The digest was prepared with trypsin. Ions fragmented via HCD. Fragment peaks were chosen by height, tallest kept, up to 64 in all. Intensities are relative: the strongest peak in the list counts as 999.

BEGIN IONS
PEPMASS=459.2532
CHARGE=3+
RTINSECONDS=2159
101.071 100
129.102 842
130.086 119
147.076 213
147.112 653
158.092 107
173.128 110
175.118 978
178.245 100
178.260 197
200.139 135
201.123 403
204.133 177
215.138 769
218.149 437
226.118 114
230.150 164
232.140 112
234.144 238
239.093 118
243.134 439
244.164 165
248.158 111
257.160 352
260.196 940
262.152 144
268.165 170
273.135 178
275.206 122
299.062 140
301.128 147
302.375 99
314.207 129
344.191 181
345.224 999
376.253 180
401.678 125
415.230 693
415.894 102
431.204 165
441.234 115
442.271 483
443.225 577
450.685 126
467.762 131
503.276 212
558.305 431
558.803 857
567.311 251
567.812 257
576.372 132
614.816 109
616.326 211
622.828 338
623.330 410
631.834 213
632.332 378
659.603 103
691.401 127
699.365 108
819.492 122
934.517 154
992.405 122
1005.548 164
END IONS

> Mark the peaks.
y1 = 147.11; y2 = 275.21; y3 = 376.25; y5 = 576.37; y6 = 691.40; y7 = 819.49; y8 = 934.52; y8(2+) = 467.76; y9 = 1005.55; y9(2+) = 503.28; y10(2+) = 567.31; y11(2+) = 631.83; b2 = 243.13; y1-18 = 129.10; y1-17 = 130.09; y10-18(2+) = 558.31; y10-17(2+) = 558.80; y11-18(2+) = 622.83; a2 = 215.14; internal QADK = 443.23; immonium Q = 101.07; y10(2+) isotope = 567.81; y11-18(2+) isotope = 623.33

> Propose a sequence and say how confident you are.
LEQADKDTVTKK [99%]

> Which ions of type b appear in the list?
b2.

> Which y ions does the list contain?
y1, y2, y3, y5, y6, y7, y8, y9, y10 and y11.

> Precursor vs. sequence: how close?
Error +1.7 ppm vs. calculated m/z 459.2524.